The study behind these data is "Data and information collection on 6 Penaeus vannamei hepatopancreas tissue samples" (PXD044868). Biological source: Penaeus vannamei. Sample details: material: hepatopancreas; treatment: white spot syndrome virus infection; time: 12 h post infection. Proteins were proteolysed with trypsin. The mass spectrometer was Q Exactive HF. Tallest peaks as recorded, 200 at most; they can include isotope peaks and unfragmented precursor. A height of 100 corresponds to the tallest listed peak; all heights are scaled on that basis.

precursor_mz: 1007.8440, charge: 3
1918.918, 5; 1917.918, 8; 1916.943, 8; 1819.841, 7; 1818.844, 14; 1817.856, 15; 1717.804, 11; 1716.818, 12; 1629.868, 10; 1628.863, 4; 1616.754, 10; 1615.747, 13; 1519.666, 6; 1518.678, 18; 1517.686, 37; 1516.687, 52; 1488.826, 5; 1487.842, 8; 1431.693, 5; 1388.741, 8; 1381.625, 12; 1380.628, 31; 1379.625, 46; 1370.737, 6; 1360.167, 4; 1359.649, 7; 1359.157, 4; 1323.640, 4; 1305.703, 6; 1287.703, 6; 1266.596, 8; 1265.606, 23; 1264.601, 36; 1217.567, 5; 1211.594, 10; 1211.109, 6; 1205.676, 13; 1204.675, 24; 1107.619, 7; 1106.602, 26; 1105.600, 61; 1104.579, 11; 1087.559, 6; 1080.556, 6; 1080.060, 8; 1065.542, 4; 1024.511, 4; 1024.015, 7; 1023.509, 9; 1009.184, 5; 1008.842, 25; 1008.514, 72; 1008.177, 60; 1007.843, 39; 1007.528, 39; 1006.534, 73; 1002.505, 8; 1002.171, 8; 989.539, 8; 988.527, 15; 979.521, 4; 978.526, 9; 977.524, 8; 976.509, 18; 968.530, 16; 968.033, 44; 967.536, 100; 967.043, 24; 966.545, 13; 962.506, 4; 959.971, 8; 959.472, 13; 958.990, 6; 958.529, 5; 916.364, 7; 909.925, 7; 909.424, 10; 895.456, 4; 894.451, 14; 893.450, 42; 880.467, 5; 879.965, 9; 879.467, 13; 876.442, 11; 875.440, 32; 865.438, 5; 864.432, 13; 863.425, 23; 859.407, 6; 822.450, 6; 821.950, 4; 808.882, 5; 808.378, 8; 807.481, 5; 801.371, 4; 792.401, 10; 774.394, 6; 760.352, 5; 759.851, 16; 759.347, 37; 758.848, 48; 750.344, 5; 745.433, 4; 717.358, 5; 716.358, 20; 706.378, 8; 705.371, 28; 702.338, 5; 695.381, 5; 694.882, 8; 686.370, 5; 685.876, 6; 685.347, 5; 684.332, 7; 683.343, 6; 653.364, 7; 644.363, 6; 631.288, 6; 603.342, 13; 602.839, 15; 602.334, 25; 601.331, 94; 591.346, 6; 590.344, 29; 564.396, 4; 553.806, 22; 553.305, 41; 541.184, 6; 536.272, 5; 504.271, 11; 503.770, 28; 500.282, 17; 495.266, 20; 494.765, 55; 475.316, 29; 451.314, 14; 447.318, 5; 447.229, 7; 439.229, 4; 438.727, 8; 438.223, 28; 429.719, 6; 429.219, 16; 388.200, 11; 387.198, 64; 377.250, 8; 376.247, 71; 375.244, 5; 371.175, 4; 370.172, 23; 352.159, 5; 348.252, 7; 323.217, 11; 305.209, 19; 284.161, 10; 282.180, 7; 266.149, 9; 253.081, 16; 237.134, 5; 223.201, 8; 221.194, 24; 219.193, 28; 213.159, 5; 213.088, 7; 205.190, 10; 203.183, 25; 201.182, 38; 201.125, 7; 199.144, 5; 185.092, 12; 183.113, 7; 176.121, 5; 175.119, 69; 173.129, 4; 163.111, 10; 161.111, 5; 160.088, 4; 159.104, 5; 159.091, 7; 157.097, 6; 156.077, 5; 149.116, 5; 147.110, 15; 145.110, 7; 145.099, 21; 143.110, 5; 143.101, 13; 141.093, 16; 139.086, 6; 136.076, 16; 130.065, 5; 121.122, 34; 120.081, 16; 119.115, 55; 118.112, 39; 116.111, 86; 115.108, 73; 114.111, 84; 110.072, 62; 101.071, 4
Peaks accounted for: 175.119 [y1 +R]; 387.198 [y3 +PD]; 500.282 [y4 +L]; 601.331 [y5 +T]; 716.358 [y6 +D]; 863.425 [y7 +F]; 976.509 [y8 +L]; 1104.579 [y9 +Q]; 1264.601 [y10 +C(+57.02)]; 1379.625 [y11 +D]; 1516.687 [y12 +H]; 758.848 [y12²⁺]; 1615.747 [y13 +V]; 808.378 [y13²⁺]; 1716.818 [y14 +T]; 1817.856 [y15 +T]; 909.424 [y15²⁺]; 1916.943 [y16 +V]; 1323.640 [y23²⁺]; 376.247 [b1 +(+304.21)-A]; 475.316 [b2 +V]; 590.344 [b3 +D]; 705.371 [b4 +D]; 792.401 [b5 +S]; 893.450 [b6 +T]; 1105.600 [b8 +LV]; 1204.675 [b9 +V]; 1305.703 [b10 +T]; 821.950 [b13²⁺ +TVH]; 879.467 [b14²⁺ +D]; 959.472 [b15²⁺ +C(+57.02)]; 1023.509 [b16²⁺ +Q]; 1080.060 [b17²⁺ +L]; 1211.109 [b19²⁺ +FD]; 370.172 [y3-NH3]; 1087.559 [y9-NH3]; 750.344 [y12-NH3²⁺]; 774.394 [b5-H2O]; 875.440 [b6-H2O]; 988.527 [b7-H2O]; 1287.703 [b10-H2O]; 1388.741 [b11-H2O]; 1487.842 [b12-H2O]; 348.252 [a1]; 447.318 [a2]; 1002.171 [precursor-NH3³⁺]; 1007.843 [precursor³⁺]; 173.129 [int VT-CO]; 183.113 [int VT-H2O]; 185.092 [int PD-CO]; 199.144 [int VV]; 201.125 [int VT]; 213.088 [int PD]; 213.159 [int LV]; 237.134 [int VH]; 352.159 [int VHD]; 439.229 [int TTVH]; 541.184 [int HDC(+57.02)Q]; 101.071 [immonium Q]; 110.072 [immonium H]; 114.111 [tag reporter]; 115.108 [tag reporter]; 116.111 [tag reporter]; 118.112 [tag reporter]; 119.115 [tag reporter]; 121.122 [tag reporter]; 176.121 [y1 13C]; 371.175 [y3-NH3 13C]; 377.250 [b1 13C]; 388.200 [y3 13C]; 591.346 [b3 13C]; 602.334 [y5 13C]; 603.342 [y5 13C2]; 706.378 [b4 13C]; 717.358 [y6 13C]; 759.347 [y12²⁺ 13C]; 759.851 [y12²⁺ 13C2]; 760.352 [y12²⁺ 13C3]; 808.882 [y13²⁺ 13C]; 822.450 [b13²⁺ 13C]; 864.432 [y7 13C]; 865.438 [y7 13C2]; 876.442 [b6-H2O 13C]; 879.965 [b14²⁺ 13C]; 880.467 [b14²⁺ 13C2]; 894.451 [b6 13C]; 895.456 [b6 13C2]; 909.925 [y15²⁺ 13C]; 959.971 [b15²⁺ 13C]; 989.539 [b7-H2O 13C]; 1002.505 [precursor-NH3³⁺ 13C]; 1008.177 [precursor³⁺ 13C]; 1008.514 [precursor³⁺ 13C2]; 1008.842 [precursor³⁺ 13C3]; 1024.015 [b16²⁺ 13C]; 1024.511 [b16²⁺ 13C2]; 1080.556 [b17²⁺ 13C]; 1106.602 [b8 13C]; 1205.676 [b9 13C]; 1265.606 [y10 13C]; 1380.628 [y11 13C]; 1381.625 [y11 13C2]; 1517.686 [y12 13C]; 1518.678 [y12 13C2]; 1616.754 [y13 13C]; 1818.844 [y15 13C]; 1819.841 [y15 13C2]
Best hit: (+304.21)-AVDDSTLVVTTVHDC(+57.02)QLFDTLPDR, confident, 99%
PTMs: an iTRAQ 8-plex tag on the N-terminus and carbamidomethylation on C15
Chemical formula: C123[13C]7H209N34[15N]O45S
Mass error: +1.1 ppm
Explained intensity: 65%
Cleavages seen: 21 of 23
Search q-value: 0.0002
From protein: Methenyltetrahydrofolate synthase domain-containing protein (C7M84_023786, A0A3R7Q0U0)
Organism: Penaeus vannamei
Precursor neutral mass: 3020.510 Da